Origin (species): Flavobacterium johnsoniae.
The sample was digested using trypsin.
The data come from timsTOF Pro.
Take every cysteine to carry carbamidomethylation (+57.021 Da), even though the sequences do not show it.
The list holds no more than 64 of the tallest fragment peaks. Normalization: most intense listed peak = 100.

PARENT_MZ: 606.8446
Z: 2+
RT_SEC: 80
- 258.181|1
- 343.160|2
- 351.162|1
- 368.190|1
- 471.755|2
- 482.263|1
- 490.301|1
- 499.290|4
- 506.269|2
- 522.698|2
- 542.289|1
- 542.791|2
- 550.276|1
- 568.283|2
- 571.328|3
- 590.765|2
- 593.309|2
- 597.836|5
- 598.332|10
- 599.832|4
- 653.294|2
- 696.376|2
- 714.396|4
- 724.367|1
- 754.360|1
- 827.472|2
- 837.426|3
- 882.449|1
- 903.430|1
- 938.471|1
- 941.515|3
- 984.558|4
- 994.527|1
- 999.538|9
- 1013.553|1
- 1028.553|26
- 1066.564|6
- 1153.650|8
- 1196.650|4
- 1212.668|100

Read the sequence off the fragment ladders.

A neutral mass of 1211.675 Da follows from the precursor at m/z 606.8446 with charge 2+.

y series, C-terminal end first, starting from the mass of water plus a proton (19.018):
y? 490.301: +471.283 = an unread stretch
y? 714.396: +224.095 = a gap consistent with H + S
y? 827.472: +113.076 = L/I
y? 941.515: +114.043 = N
y? 1028.553: +87.038 = S
Interval from the last y ion to the full peptide (MH+): 184.13 = a gap consistent with A + L/I

b ladder as read from the N-terminus, with a proton (1.007) as the base:
b? 499.290: +498.283 = an unread stretch
b? 837.426: +338.136 = an unread stretch
b? 938.471: +101.045 = T
b? 1066.564: +128.093 = K
Last b ion to MH+ minus water: 128.11 = K

Across the two ladders, b 837.426 to the complement of y 490.301: 114.04 = N

Combined: [184.13]SNL[224.095]NTKK. These steps give only the mass of each gap. L = Leu or Ile.

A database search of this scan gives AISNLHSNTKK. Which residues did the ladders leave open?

AI weighs 184.121, for the gap of 184.13.
HS weighs 224.091, for the gap of 224.095.
Total: 1211.662 Da calculated, 1211.675 Da from the precursor.

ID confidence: confident, 99%
Peaks accounted for:
1212.668,p
1028.553,y9
598.332,p-NH3(2+)
1066.564,b10
597.836,p-H2O(2+)
499.290,b5
714.396,y6
941.515,y8
571.328,y10(2+)
837.426,b8
506.269,y9-NH3(2+)
696.376,y6-H2O
827.472,y7
258.181,y2-NH3
482.263,b5-NH3
368.190,b4-H2O
938.471,b9
490.301,y4